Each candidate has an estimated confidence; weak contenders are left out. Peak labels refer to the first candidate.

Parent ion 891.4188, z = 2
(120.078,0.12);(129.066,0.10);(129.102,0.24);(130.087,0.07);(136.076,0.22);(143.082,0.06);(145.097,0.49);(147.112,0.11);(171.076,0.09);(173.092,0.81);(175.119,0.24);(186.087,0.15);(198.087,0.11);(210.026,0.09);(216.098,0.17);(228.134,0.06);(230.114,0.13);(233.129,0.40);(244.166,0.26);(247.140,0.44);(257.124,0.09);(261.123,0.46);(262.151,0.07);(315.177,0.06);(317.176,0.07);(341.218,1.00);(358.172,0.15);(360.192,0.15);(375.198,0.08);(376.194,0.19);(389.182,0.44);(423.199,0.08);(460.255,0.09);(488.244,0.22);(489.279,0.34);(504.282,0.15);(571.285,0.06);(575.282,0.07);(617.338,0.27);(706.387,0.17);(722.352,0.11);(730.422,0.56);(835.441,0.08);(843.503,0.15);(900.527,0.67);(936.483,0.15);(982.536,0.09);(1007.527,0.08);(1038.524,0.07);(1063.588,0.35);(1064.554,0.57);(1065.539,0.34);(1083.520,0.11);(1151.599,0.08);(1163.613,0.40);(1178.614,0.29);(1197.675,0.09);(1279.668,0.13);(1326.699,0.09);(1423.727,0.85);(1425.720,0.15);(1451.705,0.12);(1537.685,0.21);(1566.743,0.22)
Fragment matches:
136.076	Y immonium
175.119	y1
198.087	b2-H2O
216.098	b2
262.151	y2
376.194	y3
489.279	y4
617.338	y5
730.422	y6
843.503	y7
900.527	y8
1063.588	y9
1178.614	y10
1279.668	y11
1451.705	y13
1566.743	y14
Peptide call: NTDGS[Formyl]TDYGILQINSR (confidence 80%) / anything else (confidence 20%)

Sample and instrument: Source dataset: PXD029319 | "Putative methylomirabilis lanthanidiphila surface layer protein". The sample was obtained from Candidatus Methylomirabilis lanthanidiphila. Recorded for this sample: material: enriched S-layer patches from bioreactor enrichment culture; medium: nitrite mineral medium with methane; extract: S-layer enrichment (SDS boiling, ultracentrifugation). Digested with trypsin. The instrument in this experiment was Q Exactive.